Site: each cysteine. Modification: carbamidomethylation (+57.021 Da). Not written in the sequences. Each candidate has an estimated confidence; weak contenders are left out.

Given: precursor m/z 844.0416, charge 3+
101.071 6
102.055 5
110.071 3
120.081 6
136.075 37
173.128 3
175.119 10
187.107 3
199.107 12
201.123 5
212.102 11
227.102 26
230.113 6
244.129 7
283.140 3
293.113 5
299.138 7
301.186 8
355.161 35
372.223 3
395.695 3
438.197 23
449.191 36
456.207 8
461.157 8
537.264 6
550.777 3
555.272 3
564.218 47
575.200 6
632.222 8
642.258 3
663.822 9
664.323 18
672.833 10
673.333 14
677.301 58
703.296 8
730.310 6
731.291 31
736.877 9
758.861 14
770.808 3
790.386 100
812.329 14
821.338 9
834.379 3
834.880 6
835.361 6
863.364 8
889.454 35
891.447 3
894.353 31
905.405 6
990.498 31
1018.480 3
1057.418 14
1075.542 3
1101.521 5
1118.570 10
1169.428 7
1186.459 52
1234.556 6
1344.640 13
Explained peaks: 790.39: y6 | 677.30: y5 | 1186.46: b9 | 564.22: y4 | 136.08: immonium Y | 449.19: y3 | 355.16: internal-PEQ | 889.45: y7 | 990.50: y8 | 731.29: b6 | 894.35: b7 | 227.10: internal-EP | 664.32: y11-NH3++ | 1057.42: b8 | 673.33: y11++ isotope | 812.33: b13-H2O++ | 1344.64: y11 | 199.11: internal-EP-CO | 212.10: internal-QT-H2O | 672.83: y11++ | 175.12: y1 | 1118.57: y9 | 663.82: y11-H2O++ | 821.34: b13++ | 456.21: internal-PEQT | 703.30: a6 | 461.16: b3 | 632.22: b5 | 1169.43: b9-NH3 | 230.11: internal-QT | 101.07: immonium Q | 575.20: b4 | 293.11: internal-YE | 102.06: immonium E | 201.12: internal-TV | 1101.52: y9-NH3 | 110.07: immonium H | 173.13: internal-TV-CO | 642.26: b10++ | 550.78: y9-H2O++ | 395.70: y6++ | 770.81: b12++ | 555.27: internal-PEQTV
Top hit: CYHNGVYYEPEQTVLIDNCR
Probability: 0.99
Could also be: -
PTMs: only the fixed ones
Chemical formula: C109H160N30O36S2
Monoisotopic mass: 2529.1053 Da
Matched intensity: 85%
Cleavages seen: 16 of 19
Protein: IgGFc-binding protein (FCGBP, Q9Y6R7)
Observed mass: 2529.103 Da

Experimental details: The material is from Homo sapiens. Conditions of this sample: material: colorectal tissue, microdissected cells (FFPE); clinical group: normal mucosa. The fragmentation method was HCD.